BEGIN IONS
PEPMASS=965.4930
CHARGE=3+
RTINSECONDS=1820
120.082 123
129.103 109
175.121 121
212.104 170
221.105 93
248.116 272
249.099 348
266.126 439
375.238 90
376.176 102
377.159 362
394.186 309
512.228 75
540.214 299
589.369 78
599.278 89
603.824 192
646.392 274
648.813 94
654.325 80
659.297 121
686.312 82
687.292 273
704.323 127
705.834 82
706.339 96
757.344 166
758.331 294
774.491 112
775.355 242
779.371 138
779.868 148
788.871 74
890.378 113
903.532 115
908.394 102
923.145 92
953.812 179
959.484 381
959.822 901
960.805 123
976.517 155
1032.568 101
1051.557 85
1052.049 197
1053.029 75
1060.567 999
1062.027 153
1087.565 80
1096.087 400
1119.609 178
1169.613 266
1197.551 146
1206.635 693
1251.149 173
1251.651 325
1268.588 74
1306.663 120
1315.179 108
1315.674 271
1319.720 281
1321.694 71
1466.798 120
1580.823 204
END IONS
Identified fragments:
y1 175.121
y3 375.238
y5 589.369
y6 646.392
y7 774.491
y8 903.532
y9 1032.568
y10 1119.609
y11 1206.635
y11²⁺ 603.824
y12 1319.720
y13 1466.798
y14 1580.823
y18²⁺ 976.517
y20²⁺ 1060.567
y21²⁺ 1096.087
y22²⁺ 1169.613
y23²⁺ 1251.149
y24²⁺ 1315.179
b2 266.126
b3 394.186
b5 704.323
b6 775.355
y20-H2O²⁺ 1051.557
y20-NH3²⁺ 1052.049
y21-NH3²⁺ 1087.565
y24-NH3²⁺ 1306.663
b2-H2O 248.116
b2-NH3 249.099
b3-H2O 376.176
b3-NH3 377.159
b5-H2O 686.312
b5-NH3 687.292
b6-H2O 757.344
b6-NH3 758.331
b11-H2O 1197.551
b11-H2O²⁺ 599.278
b12-H2O²⁺ 648.813
b13-H2O²⁺ 705.834
b13-NH3²⁺ 706.339
b14-H2O²⁺ 779.371
b14-NH3²⁺ 779.868
parent-H2O³⁺ 959.484
parent-NH3³⁺ 959.822
F immonium 120.082
y23²⁺ isotope 1251.651
y24²⁺ isotope 1315.674
Shortlist:
#1 QHQYFAPAGTNVNFISSEEKGTLSLR | 0.99
Elemental formula: C128H196N36O41
Calculated monoisotopic mass: 2893.4359 Da
Error: +7.4 ppm
Protein match: Diaminopimelate epimerase (dapF, A0A4P6I513)
Precursor neutral mass: 2893.457 Da
Order not shown by the fragments: Q1-H2, P7-A8, G9-V12, T22-L23, S24-L25

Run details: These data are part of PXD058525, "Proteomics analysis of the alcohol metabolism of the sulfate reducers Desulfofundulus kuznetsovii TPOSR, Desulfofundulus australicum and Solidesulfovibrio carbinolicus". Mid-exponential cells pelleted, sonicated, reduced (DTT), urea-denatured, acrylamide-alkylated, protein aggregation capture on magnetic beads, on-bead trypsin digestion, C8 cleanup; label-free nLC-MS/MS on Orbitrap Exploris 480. Sample details: material: cells; genotype: wild type; treatment: electron donor: methanol; dose: 20 mM; medium: sulfate basal medium with cobalt and vitamin B12; time: mid-exponential phase. Digested with trypsin. Fragment spectra were generated by HCD and measured on Orbitrap Exploris 480.